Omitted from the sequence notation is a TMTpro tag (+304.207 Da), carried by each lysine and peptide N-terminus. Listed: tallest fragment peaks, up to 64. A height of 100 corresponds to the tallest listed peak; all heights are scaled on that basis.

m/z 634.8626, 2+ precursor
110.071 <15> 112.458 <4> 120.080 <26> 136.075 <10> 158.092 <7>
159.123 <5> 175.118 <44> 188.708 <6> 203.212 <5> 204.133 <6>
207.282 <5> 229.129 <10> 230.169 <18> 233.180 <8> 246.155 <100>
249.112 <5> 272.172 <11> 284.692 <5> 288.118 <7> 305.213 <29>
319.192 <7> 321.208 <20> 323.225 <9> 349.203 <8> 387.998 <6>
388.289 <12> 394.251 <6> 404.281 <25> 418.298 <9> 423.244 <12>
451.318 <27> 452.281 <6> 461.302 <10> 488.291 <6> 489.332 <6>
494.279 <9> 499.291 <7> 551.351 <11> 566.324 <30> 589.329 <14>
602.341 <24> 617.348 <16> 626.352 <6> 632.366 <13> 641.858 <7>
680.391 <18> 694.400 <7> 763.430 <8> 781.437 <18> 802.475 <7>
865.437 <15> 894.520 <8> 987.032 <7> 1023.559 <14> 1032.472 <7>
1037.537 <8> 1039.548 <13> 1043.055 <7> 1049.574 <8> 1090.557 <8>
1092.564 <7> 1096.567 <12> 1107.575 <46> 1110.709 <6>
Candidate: VFETLEAR
Conf.: very strong, 99%
Modifications: only the fixed ones
Chemical formula: C51[13C]7H94N12[15N]2O17
Monoisotopic mass: 1267.7097 Da
Matched intensity: 41%
Backbone bonds with an ion: 7 of 7
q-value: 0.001
Residues whose order the peaks leave open: none
Fragment ions: immonium F (120.080) | y1-NH3 (158.092) | y1 (175.118) | y2-NH3 (229.129) | y2 (246.155) | intact tag (305.213) | b1 (404.281) | b2 (551.351) | y5 (589.329) | parent-NH3++ (626.352) | b3 (680.391) | b4-H2O (763.430) | b4 (781.437) | y7 (865.437) | b5 (894.520) | b6 (1023.559)

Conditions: The sample derives from Mus musculus. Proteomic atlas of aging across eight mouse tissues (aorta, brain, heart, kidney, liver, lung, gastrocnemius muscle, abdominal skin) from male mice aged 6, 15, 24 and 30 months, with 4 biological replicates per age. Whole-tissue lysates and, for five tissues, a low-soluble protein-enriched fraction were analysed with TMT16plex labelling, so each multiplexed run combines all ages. Experimental condition: strain: C57BL/6J; genotype: wild type; mixed in run: ages 6, 15, 24 and 30 months. Cleavage enzyme: trypsin. The experiment used Orbitrap Fusion Lumos as its mass spectrometer.